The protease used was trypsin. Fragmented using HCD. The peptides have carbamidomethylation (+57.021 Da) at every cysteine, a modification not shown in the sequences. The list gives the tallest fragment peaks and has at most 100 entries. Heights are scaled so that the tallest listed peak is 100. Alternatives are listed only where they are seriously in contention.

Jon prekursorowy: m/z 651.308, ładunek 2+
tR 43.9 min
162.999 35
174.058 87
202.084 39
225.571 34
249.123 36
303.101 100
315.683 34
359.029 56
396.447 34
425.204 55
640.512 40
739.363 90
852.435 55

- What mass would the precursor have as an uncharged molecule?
  1300.601 Da; that is (m/z − 1.00728) times 2.

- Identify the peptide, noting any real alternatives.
  (ac)-MEFLSNIYDK
Conf.: near certain

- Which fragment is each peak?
  174.058 [b1], 202.084 [int. SN], 303.101 [b2], 425.204 [y3], 739.363 [y6]